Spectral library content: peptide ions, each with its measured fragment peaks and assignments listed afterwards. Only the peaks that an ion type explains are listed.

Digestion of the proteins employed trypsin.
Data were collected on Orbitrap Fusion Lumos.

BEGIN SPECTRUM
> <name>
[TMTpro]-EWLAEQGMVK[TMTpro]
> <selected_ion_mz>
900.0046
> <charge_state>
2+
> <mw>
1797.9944
> 305.215;33 "whole tag"
> 434.258;46 "b1"
> 451.319;100 "y1"
> 550.386;33 "y2"
> 620.337;42 "b2"
> 733.420;39 "b3"
> 738.451;40 "y4"
> 804.464;33 "b4"
> 866.509;28 "y5"
> 1066.589;28 "y7"
END SPECTRUM
Posterior probability: 0.99

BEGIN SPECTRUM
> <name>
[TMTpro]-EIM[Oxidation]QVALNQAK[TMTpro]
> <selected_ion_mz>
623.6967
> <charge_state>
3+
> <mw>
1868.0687
> 228.133;8 "int QV"
> 243.108;9 "int NQ"
> 276.100;10 "int M[Oxidation]Q"
> 305.214;13 "whole tag"
> 434.256;34 "b1"
> 451.319;96 "y1"
> 519.344;11 "a2"
> 522.356;100 "y2"
> 529.329;5 "b2-H2O"
> 547.340;93 "b2"
> 630.375;13 "b3-CH4SO"
> 632.400;5 "y3-H2O"
> 633.387;17 "y3-NH3"
> 650.413;25 "y3"
> 694.375;94 "b3"
> 747.430;16 "y4-NH3"
> 758.436;21 "b4-CH4SO"
> 764.457;42 "y4"
> 794.440;10 "a4"
> 822.433;94 "b4"
> 857.508;11 "b5-CH4SO"
> 860.515;10 "y5-NH3"
> 877.540;17 "y5"
> 893.506;6 "a5"
> 921.501;24 "b5"
> 928.539;13 "b6-CH4SO"
> 931.549;12 "y6-NH3"
> 948.576;14 "y6"
> 992.539;32 "b6"
> 1041.628;2 "b7-CH4SO"
> 1105.625;6 "b7"
> 1219.658;2 "b8"
END SPECTRUM
Posterior probability: 0.99

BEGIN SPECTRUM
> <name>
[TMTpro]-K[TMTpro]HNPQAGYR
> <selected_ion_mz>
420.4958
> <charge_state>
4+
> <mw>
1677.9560
> 110.071;28 "imm H"
> 175.119;13 "y1"
> 226.118;13 "int PQ"
> 292.197;16 "b2+++"
> 297.155;6 "int PQA"
> 330.211;36 "b3+++"
> 337.666;18 "y6-NH3++"
> 346.179;30 "y6++"
> 369.262;100 "b1++"
> 395.203;28 "y3"
> 437.791;92 "b2++"
> 466.240;87 "y4"
> 494.813;55 "b3++"
> 577.272;42 "y5-NH3"
> 594.299;43 "y5"
> 674.323;6 "y6-NH3"
> 691.352;76 "y6"
> 788.367;3 "y7-NH3"
> 805.395;6 "y7"
> 925.431;2 "y8-NH3"
> 942.456;2 "y8"
END SPECTRUM
Posterior probability: 0.99

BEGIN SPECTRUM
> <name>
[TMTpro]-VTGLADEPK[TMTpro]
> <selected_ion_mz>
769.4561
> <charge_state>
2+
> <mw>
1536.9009
> 305.214;19 "whole tag"
> 376.288;16 "a1"
> 404.283;47 "b1"
> 451.320;17 "y1"
> 505.331;16 "b2"
> 544.345;5 "b3-H2O"
> 548.372;100 "y2"
> 562.352;13 "b3"
> 647.440;12 "a4"
> 659.402;29 "y3-H2O"
> 675.437;32 "b4"
> 677.416;33 "y3"
> 746.473;14 "b5"
> 760.454;8 "p-H2O++"
> 792.444;15 "y4"
> 861.502;54 "b6"
> 863.479;16 "y5"
> 962.541;8 "a7"
> 976.568;6 "y6"
> 990.542;46 "b7"
> 1033.583;15 "y7"
> 1134.633;20 "y8"
END SPECTRUM
Posterior probability: 0.99